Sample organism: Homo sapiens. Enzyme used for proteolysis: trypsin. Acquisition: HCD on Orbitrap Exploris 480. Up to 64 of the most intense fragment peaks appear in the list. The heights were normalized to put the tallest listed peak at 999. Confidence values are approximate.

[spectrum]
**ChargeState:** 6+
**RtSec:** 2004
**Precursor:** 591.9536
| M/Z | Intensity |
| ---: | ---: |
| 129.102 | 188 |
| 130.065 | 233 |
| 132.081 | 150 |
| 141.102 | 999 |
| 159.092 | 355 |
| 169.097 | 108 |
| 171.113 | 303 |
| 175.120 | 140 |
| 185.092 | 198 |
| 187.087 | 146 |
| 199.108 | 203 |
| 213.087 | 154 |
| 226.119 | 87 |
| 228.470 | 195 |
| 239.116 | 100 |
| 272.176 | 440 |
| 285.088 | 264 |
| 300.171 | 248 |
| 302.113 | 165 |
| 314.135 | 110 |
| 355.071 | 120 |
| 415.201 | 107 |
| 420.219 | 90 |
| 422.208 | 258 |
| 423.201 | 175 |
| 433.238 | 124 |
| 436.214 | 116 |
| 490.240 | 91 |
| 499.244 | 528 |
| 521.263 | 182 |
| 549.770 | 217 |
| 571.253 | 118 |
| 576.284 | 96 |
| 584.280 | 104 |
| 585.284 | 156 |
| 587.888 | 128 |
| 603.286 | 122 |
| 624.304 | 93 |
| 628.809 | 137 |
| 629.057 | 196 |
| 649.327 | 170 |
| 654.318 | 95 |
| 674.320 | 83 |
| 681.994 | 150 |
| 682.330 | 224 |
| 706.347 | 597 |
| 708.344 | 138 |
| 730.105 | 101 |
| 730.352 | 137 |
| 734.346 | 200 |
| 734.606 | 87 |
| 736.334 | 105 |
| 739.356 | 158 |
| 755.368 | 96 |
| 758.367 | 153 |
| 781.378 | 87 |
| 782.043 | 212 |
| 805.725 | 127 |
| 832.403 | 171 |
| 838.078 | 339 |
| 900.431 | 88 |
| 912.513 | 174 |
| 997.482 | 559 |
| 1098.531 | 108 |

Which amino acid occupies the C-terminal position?
R, that is, arginine.

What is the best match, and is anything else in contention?
IWDPTPSHTPAGAATPGRGDTPGHATPGHGGATSSAR (0.99)

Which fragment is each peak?
141.102  int PA-CO
159.092  Imm-W
169.097  int PA
171.113  int PT-CO
175.120  y1+
185.092  int PS
199.108  int PT
213.087  int DP
226.119  int PAG
239.116  int HT
272.176  a2+
300.171  b2+
302.113  int WD
314.135  int DPT
415.201  b3+
420.219  y4+
422.208  y9++
423.201  int TPSH
436.214  y14+++
490.240  y11-H2O++
499.244  y11++
521.263  y5+
549.770  y12++
576.284  y13-H2O++
584.280  int PGRGDT
585.284  y13++
624.304  b19+++
649.327  y7+
681.994  y22+++
682.330  y15++
706.347  y8+
739.356  y24+++
781.378  y17++
782.043  y26+++
805.725  y27+++
838.078  y28+++
900.431  y10+
997.482  y11+
1098.531  y12+